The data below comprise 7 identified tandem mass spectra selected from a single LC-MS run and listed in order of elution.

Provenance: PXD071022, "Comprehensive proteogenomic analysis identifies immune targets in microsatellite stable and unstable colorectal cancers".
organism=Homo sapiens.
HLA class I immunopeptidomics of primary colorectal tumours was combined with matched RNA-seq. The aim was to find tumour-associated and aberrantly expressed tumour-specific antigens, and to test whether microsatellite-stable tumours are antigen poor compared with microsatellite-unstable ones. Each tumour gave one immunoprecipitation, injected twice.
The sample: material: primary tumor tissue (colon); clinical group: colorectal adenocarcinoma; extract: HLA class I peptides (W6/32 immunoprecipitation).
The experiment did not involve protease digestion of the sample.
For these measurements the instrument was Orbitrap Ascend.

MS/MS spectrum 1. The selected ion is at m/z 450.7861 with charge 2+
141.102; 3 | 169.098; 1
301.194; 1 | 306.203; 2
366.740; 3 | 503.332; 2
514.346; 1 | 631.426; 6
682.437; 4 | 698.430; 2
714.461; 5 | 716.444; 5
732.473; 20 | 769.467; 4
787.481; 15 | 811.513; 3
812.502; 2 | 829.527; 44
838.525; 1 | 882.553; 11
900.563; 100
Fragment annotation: 503.332 [y(4)], 631.426 [y(5)], 732.473 [y(6)], 366.740 [y(6)^2], 829.527 [y(7)], 169.098 [b(2)], 682.437 [b(6)], 769.467 [b(7)], 714.461 [y(6)-H2O], 811.513 [y(7)-H2O], 812.502 [y(7)-NH3], 141.102 [a(2)], 900.563 [prec], 514.346 [internal TKRK], 698.430 [internal PTKRKS]
Candidate: APTKRKSL [0.99]
Formula: C39H73N13O11
Intensity explained: 85%
Cleavages seen: 6 of 7
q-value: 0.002
Observed mass: 899.558 Da

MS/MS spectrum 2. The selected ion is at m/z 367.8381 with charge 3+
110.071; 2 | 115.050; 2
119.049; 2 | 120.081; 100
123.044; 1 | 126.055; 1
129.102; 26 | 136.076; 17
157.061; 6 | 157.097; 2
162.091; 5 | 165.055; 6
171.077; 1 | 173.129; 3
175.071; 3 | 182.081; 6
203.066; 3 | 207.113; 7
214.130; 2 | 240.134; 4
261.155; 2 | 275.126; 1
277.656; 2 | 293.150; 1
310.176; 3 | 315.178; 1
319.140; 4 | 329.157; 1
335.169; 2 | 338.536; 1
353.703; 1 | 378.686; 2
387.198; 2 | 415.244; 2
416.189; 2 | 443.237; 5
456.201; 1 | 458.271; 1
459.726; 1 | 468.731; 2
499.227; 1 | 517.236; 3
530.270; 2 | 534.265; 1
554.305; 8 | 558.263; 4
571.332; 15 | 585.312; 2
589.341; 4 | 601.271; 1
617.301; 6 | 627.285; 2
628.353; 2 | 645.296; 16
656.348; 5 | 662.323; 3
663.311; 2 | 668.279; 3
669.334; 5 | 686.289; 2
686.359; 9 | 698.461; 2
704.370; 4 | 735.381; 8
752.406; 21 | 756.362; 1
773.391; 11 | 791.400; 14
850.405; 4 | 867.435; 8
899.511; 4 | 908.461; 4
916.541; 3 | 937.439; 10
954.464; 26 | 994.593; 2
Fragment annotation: 182.081 [y(1)], 319.140 [y(2)], 456.201 [y(3)], 686.289 [y(5)], 668.279 [y(5)-H2O], 110.071 [immonium H], 136.076 [immonium Y]
Candidate: QSSLETHHY [0.90]
Formula: C47H68N14O17
Intensity explained: 8%
Cleavages seen: 4 of 8
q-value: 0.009
Observed mass: 1100.492 Da

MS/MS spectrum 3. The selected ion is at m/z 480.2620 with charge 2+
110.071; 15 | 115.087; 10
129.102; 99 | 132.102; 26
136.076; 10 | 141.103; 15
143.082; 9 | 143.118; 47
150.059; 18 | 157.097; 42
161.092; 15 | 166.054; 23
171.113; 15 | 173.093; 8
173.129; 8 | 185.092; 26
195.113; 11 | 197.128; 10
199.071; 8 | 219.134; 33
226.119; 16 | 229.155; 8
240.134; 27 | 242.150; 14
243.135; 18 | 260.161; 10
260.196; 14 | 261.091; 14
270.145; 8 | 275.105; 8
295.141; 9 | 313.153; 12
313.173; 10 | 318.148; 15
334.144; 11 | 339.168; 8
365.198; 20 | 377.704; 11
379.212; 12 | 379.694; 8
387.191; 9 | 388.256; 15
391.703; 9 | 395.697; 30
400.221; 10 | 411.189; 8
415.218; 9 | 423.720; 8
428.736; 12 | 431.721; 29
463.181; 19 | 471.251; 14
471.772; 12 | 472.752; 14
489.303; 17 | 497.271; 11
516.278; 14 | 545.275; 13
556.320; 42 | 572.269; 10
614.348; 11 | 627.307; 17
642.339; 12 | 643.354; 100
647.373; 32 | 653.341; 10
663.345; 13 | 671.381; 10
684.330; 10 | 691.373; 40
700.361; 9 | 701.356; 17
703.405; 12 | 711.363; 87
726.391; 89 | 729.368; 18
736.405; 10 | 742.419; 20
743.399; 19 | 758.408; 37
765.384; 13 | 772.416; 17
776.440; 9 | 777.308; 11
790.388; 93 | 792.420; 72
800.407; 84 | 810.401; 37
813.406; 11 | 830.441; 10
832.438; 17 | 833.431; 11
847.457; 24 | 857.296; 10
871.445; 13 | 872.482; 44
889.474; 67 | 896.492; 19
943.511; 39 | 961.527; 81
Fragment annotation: 132.102 [y(1)], 260.161 [y(2)], 388.256 [y(3)], 489.303 [y(4)], 647.373 [y(6)], 872.482 [y(8)], 185.092 [b(2)], 313.153 [b(3)], 572.269 [b(6)], 700.361 [b(7)], 242.150 [y(2)-H2O], 243.135 [y(2)-NH3], 758.408 [y(7)-NH3], 379.212 [y(7)-H2O^2], 295.141 [b(3)-H2O], 157.097 [a(2)], 471.251 [prec-H2O^2]
Candidate: SPQSATKQL [0.99]
Formula: C40H70N12O15
Intensity explained: 15%
Cleavages seen: 7 of 8
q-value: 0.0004
Observed mass: 958.509 Da

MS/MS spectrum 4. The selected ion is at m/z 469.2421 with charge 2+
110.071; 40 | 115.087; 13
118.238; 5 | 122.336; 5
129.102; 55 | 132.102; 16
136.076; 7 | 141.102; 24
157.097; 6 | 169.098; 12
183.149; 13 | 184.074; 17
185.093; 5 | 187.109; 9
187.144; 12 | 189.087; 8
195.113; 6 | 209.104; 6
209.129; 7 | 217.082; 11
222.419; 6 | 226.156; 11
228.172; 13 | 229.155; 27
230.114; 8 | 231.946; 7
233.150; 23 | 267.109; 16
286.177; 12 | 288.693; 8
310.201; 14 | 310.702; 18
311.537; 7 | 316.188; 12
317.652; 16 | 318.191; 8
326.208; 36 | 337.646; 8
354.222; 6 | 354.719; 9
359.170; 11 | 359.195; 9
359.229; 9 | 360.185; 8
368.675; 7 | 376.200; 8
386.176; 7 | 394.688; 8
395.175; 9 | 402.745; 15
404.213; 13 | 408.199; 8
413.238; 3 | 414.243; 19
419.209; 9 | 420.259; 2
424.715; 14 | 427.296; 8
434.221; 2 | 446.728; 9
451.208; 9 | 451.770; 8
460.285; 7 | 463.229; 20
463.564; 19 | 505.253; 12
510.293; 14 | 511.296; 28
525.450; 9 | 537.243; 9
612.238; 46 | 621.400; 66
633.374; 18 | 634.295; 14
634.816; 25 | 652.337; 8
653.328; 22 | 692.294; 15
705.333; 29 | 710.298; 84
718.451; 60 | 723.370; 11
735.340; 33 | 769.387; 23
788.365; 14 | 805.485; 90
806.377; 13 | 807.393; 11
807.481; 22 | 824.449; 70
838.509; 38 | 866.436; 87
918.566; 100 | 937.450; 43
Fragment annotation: 132.102 [y(1)], 233.150 [y(2)], 769.387 [y(7)], 866.436 [y(8)], 169.098 [b(2)], 505.253 [b(5)], 705.333 [b(7)], 806.377 [b(8)], 424.715 [y(8)-H2O^2], 788.365 [b(8)-H2O], 394.688 [b(8)-H2O^2], 141.102 [a(2)], 110.071 [immonium H]
Candidate: APAQHAETL [0.90] or APAQHEATL [0.05]
The order of two neighbouring residues is in doubt.
Formula: C40H64N12O14
Intensity explained: 18%
Cleavages seen: 5 of 8
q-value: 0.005
Observed mass: 936.470 Da

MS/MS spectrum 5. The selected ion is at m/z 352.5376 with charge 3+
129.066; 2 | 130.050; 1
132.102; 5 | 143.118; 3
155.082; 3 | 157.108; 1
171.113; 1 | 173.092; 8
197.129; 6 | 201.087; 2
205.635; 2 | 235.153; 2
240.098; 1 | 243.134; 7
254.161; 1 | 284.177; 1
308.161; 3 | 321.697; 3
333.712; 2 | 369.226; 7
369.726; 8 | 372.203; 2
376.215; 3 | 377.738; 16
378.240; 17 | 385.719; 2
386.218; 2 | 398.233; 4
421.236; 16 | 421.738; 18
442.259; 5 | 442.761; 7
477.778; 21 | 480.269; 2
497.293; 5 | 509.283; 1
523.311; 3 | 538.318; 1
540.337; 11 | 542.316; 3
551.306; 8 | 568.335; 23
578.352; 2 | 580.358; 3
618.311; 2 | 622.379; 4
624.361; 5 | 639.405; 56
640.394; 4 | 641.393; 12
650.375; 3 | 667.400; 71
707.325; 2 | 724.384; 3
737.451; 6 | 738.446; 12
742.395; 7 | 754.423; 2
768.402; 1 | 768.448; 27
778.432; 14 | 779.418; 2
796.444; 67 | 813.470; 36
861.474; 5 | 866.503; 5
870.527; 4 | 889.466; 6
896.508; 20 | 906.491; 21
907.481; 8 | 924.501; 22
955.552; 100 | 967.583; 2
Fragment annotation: 132.102 [y(1)], 254.161 [b(2)], 205.635 [b(3)^2], 497.293 [b(4)], 568.335 [b(5)], 667.400 [b(6)], 796.444 [b(7)], 924.501 [b(8)], 243.134 [y(2)-NH3], 480.269 [b(4)-NH3], 551.306 [b(5)-NH3], 650.375 [b(6)-NH3], 778.432 [b(7)-H2O], 779.418 [b(7)-NH3], 906.491 [b(8)-H2O], 907.481 [b(8)-NH3], 540.337 [a(5)], 639.405 [a(6)], 768.448 [a(7)], 896.508 [a(8)]
Candidate: RPRSAVEQL [0.99]
Formula: C44H78N16O14
Intensity explained: 49%
Cleavages seen: 7 of 8
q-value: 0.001
Observed mass: 1054.591 Da

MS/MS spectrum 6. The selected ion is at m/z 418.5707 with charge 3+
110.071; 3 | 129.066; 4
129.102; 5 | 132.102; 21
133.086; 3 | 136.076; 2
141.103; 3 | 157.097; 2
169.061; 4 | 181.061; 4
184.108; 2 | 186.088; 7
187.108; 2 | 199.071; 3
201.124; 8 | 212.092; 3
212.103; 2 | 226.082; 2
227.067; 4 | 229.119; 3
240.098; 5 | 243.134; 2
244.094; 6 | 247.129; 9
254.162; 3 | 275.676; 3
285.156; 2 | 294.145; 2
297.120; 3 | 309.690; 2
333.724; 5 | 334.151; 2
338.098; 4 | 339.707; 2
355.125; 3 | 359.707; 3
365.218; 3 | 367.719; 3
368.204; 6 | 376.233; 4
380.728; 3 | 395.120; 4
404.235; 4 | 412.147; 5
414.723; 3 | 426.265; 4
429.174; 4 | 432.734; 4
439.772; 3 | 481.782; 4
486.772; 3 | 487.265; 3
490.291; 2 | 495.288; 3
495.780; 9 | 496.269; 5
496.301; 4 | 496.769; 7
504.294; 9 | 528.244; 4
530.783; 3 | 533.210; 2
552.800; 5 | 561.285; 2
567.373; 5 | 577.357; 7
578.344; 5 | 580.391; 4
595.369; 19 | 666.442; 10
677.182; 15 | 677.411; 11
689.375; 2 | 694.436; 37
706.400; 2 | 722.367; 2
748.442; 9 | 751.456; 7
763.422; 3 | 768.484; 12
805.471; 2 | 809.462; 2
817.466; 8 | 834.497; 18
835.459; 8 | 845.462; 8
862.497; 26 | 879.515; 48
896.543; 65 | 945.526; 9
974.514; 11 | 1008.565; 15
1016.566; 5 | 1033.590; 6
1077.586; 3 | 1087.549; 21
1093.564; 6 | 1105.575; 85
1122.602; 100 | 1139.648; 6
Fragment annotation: 132.102 [y(1)], 247.129 [y(2)], 1139.648 [y(10)], 212.103 [b(2)], 368.204 [b(3)], 496.301 [b(4)], 595.369 [b(5)], 694.436 [b(6)], 751.456 [b(7)], 376.233 [b(7)^2], 879.515 [b(8)], 504.294 [b(9)^2], 1122.602 [b(10)], 229.119 [y(2)-H2O], 577.357 [b(5)-H2O], 578.344 [b(5)-NH3], 677.411 [b(6)-NH3], 367.719 [b(7)-NH3^2], 862.497 [b(8)-NH3], 495.288 [b(9)-H2O^2], 495.780 [b(9)-NH3^2], 1105.575 [b(10)-NH3], 552.800 [b(10)-H2O^2], 184.108 [a(2)], 567.373 [a(5)], 666.442 [a(6)], 129.102 [internal VG-CO], 157.097 [internal VG], 186.088 [internal GQ], 244.094 [internal QD], 254.162 [internal PR], 285.156 [internal VGQ], 429.174 [internal GQQD], 580.391 [internal PRKVV]
Candidate: NPRKVVGQQDL [0.99]
Formula: C53H92N18O17
Intensity explained: 55%
Cleavages seen: 10 of 10
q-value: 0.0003
Observed mass: 1252.690 Da

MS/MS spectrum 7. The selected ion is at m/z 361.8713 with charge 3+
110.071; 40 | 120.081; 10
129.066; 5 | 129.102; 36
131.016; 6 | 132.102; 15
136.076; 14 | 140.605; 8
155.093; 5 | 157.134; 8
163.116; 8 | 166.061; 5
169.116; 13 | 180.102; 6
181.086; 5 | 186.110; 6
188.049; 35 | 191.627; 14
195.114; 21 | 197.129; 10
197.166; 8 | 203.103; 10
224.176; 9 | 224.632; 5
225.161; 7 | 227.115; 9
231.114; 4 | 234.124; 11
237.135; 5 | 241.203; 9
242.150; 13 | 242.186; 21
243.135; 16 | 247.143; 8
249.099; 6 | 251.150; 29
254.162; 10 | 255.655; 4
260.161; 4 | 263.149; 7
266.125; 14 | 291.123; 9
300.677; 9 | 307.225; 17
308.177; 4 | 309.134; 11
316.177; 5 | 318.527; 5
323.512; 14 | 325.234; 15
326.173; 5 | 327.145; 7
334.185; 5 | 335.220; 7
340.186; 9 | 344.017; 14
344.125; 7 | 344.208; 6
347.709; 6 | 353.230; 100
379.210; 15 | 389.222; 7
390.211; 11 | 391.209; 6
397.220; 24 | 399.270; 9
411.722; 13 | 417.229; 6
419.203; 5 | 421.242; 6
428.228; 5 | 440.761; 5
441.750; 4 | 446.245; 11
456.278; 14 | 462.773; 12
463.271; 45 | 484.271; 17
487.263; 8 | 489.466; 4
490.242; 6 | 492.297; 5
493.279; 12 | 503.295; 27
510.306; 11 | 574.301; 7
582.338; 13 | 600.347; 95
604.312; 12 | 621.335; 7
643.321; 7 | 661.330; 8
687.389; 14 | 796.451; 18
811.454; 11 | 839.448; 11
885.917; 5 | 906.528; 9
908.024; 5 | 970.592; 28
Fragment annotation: 132.102 [y(1)], 260.161 [y(2)], 397.220 [y(3)], 510.306 [y(4)], 255.655 [y(4)^2], 242.186 [b(2)], 389.222 [b(3)], 195.114 [b(3)^2], 446.245 [b(4)], 574.301 [b(5)], 687.389 [b(6)], 242.150 [y(2)-H2O], 243.135 [y(2)-NH3], 379.210 [y(3)-H2O], 492.297 [y(4)-H2O], 493.279 [y(4)-NH3], 247.143 [y(4)-NH3^2], 621.335 [y(5)-NH3], 224.176 [b(2)-H2O], 225.161 [b(2)-NH3], 186.110 [b(3)-H2O^2], 428.228 [b(4)-H2O], 110.071 [immonium H]
Candidate: KLM(ox)GQIHQL [0.99]
Formula: C47H82N14O13S
Intensity explained: 22%
Cleavages seen: 7 of 8
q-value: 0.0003
Observed mass: 1082.592 Da